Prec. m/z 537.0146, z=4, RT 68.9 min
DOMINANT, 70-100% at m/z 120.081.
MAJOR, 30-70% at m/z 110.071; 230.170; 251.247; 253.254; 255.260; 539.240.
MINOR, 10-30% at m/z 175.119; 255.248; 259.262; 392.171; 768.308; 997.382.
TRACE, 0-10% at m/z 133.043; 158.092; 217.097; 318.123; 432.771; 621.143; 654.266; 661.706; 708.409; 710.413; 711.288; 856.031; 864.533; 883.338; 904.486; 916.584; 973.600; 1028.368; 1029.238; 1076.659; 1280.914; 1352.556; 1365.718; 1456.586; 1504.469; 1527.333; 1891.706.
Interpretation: [+229.1629]-K[+229.1629]YNHFNDGGDFGC[+57.0215]R, 0.99
Elemental formula: C88[13C]8H139N25[15N]2O27S
Theoretical neutral mass: 2144.0264 Da
Matched intensity: 57%
Cleavages seen: 9 of 13
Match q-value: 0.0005
From protein: Large ribosomal subunit protein uL30 (MGAL_10B033177, A0A8B6E6I0)
Residues: 231-244
Species: Mytilus galloprovincialis
Precursor neutral mass: 2144.029 Da
Peak identities: y1 at 175.119, y3 at 392.171, y4 at 539.240, y5 at 654.266, y6 at 711.288, y7 at 768.308, y8 at 883.338, y9 at 997.382, b3 at 864.533, b3++ at 432.771, y1-NH3 at 158.092, y2-NH3 at 318.123, immonium H at 110.071, immonium F at 120.081, immonium C(cam) at 133.043, intact tag at 230.170

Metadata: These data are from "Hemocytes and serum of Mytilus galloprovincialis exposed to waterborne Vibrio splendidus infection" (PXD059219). Organism(s): Mytilus galloprovincialis. Conditions of this sample: run type: fraction series; material: hemocytes; tmt mix: 5 control and 5 Vibrio splendidus infected pools; fraction: high pH fraction 6. The enzyme used for digestion was trypsin. MS/MS acquired on LTQ Orbitrap Elite.